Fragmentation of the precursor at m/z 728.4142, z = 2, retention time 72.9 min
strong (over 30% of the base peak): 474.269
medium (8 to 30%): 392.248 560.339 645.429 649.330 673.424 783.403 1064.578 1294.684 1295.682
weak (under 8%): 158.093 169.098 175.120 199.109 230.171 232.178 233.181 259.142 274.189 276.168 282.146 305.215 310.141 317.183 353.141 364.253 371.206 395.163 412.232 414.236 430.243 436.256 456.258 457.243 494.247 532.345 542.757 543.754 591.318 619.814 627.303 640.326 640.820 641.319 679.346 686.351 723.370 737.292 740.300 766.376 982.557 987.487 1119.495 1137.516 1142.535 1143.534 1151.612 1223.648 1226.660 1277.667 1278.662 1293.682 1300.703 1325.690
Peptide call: (+304.21)-SPALPPDPTTR - near certain, 99%
Modifications: a TMTpro tag on the N-terminus
Elemental formula: C58[13C]7H107N15[15N]2O20
Theoretical neutral mass: 1454.8054 Da
Precursor error: +5.8 ppm
Cleavages seen: 7 of 10
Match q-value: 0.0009
Protein: Protein shisa-7 (Shisa7, Q8C3Q5)
Location: 455-465
Neutral mass: 1454.814 Da
Order not fixed by the main ion series: P2-A3, P6-D7, P8-T9
Ions assigned: y1-17 (158.093); internal PA (169.098); y1 (175.120); internal PT (199.109); y2-17 (259.142); y2 (276.168); intact tag (305.215); internal PPD (310.141); a1 (364.253); b1 (392.248); y4-18 (456.258); y4-17 (457.243); y4 (474.269); a3 (532.345); b3 (560.339); internal PALPPD (591.318); a4 (645.429); b4 (673.424); y6 (686.351); y7-17 (766.376); y7 (783.403); b7 (982.557); y10 (1064.578)

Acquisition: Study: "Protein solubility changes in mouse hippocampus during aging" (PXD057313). Organism: Mus musculus. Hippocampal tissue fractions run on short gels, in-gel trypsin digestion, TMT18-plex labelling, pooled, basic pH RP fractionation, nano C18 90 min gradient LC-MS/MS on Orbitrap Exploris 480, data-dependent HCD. Conditions of this sample: run type: fraction series; material: hippocampus; fraction: 34. Digestion enzyme: trypsin. The instrument in this experiment was Orbitrap Exploris 480; ions were fragmented by HCD.